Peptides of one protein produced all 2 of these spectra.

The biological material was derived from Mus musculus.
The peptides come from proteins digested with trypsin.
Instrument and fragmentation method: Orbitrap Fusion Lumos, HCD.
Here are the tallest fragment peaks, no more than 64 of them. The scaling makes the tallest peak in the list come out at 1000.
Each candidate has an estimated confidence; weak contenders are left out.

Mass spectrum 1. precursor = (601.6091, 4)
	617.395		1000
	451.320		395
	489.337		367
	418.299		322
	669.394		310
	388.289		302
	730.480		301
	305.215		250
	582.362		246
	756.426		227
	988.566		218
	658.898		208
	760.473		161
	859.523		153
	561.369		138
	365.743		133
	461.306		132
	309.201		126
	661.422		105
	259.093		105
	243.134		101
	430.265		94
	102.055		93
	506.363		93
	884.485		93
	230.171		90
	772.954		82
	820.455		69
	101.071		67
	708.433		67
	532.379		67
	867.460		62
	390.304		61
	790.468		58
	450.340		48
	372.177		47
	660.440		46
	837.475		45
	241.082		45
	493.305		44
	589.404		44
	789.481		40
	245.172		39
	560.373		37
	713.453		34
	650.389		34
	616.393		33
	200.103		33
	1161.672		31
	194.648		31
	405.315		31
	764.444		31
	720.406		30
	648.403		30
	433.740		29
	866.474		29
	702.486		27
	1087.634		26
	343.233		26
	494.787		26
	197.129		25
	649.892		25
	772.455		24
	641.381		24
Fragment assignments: 451.32 = y1, 582.36 = y2, 669.39 = y3, 756.43 = y4, 884.49 = y5, 658.90 = y6++, 708.43 = y7++, 772.95 = y8++, 837.48 = y9++, 418.30 = b1, 489.34 = b2, 617.40 = b3, 730.48 = b4, 859.52 = b5, 988.57 = b6, 1087.63 = b7, 760.47 = b8++, 866.47 = y5-H2O, 867.46 = y5-NH3, 433.74 = y5-H2O++, 649.89 = y6-H2O++, 650.39 = y6-NH3++, 764.44 = y8-NH3++, 713.45 = b4-NH3, 390.30 = a1, 589.40 = a3, 702.49 = a4, 200.10 = int AQ, 241.08 = int EE-H2O, 243.13 = int LE, 259.09 = int EE, 372.18 = int LEE, 532.38 = int VK[TMTpro], 561.37 = int K[TMTpro]Q, 648.40 = int K[TMTpro]QS, 660.44 = int VK[TMTpro]Q, 661.42 = int EVK[TMTpro], 789.48 = int EVK[TMTpro]Q, 790.47 = int EEVK[TMTpro], 101.07 = immonium Q, 102.06 = immonium E, 305.22 = tag ion
Ranked matches:
* [TMTpro]-IAQLEEVK[TMTpro]QSSMK[TMTpro] 0.99

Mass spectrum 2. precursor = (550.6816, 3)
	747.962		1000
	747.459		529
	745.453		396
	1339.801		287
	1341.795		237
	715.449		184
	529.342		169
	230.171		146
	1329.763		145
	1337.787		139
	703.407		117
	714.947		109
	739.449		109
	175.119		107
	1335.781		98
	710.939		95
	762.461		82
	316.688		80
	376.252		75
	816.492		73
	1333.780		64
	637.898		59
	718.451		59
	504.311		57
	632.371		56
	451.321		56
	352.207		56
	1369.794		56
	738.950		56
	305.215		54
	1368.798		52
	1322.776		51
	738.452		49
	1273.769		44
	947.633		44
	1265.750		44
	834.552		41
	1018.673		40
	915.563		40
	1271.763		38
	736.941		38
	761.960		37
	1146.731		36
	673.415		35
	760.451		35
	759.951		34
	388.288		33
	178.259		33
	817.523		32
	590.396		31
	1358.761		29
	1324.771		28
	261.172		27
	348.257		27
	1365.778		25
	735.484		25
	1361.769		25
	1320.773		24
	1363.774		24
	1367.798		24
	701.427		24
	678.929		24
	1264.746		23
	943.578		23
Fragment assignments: 175.12 = y1, 735.48 = y3, 834.55 = y4, 947.63 = y5, 1018.67 = y6, 1146.73 = y7, 637.90 = y8++, 376.25 = b1, 504.31 = b2, 632.37 = b3, 703.41 = b4, 816.49 = b5, 915.56 = b6, 590.40 = y2-NH3, 718.45 = y3-NH3, 817.52 = y4-NH3, 348.26 = a1, 305.22 = tag ion
Ranked matches:
* [TMTpro]-AQQALVQK[TMTpro]R 0.99

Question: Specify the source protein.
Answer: ATP synthase peripheral stalk subunit b, mitochondrial (Atp5pb, Q9CQQ7).

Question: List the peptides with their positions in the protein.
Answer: IAQLEEVKQSSMK (132-144), AQQALVQKR (155-163).

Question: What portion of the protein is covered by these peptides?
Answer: Coverage: 22 of 256 residues, 9%.